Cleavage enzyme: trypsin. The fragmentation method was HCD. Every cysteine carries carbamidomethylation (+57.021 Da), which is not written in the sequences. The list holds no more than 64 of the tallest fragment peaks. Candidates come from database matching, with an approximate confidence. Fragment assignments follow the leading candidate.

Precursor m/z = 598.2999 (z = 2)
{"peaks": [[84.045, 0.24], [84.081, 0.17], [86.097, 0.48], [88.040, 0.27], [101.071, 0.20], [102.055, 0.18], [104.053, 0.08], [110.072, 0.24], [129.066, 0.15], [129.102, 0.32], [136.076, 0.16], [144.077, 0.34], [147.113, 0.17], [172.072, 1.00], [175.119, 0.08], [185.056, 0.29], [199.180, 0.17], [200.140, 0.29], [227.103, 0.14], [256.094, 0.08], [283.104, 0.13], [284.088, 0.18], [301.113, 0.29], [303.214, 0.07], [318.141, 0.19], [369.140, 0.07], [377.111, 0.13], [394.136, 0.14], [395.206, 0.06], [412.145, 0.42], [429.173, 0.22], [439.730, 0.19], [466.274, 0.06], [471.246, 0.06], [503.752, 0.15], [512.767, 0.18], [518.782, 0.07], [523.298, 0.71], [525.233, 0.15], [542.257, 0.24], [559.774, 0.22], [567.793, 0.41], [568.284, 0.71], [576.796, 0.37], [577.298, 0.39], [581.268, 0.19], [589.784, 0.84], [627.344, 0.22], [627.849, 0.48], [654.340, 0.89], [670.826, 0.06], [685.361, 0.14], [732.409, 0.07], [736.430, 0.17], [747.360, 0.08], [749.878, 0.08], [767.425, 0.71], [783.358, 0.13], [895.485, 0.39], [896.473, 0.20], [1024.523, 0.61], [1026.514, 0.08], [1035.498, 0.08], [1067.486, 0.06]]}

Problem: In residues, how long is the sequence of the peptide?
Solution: Length: 9 residues.

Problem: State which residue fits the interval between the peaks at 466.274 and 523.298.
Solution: Subtraction gives 57.024, which matches the residue mass of glycine (G) (57.021).

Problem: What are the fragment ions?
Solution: 147.113: y1 +K, 303.214: y2 +R, 466.274: y3 +Y, 523.298: y4 +G, 654.340: y5 +M, 767.425: y6 +L, 895.485: y7 +Q, 1024.523: y8 +E, 512.767: y8^2, 172.072: b1 +(+43.01)-Q, 301.113: b2 +E, 429.173: b3 +Q, 542.257: b4 +L, 129.102: y1-H2O, 439.730: y7-NH3^2, 283.104: b2-H2O, 284.088: b2-NH3, 412.145: b3-NH3, 525.233: b4-NH3, 144.077: a1, 589.784: parent-NH3^2, 84.045: imm E-H2O, 84.081: imm K-NH3, 86.097: imm L/I, 101.071: imm Q, 102.055: imm E, 104.053: imm M, 136.076: imm Y

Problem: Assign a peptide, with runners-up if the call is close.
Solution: (+43.01)-QEQLMGYRK (confident)

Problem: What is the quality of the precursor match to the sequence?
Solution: The m/z should be 598.2980 in theory, so the error is +3.1 ppm.

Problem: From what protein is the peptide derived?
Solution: E3 SUMO-protein ligase CBX4 (CBX4, O00257), residues 63 to 71.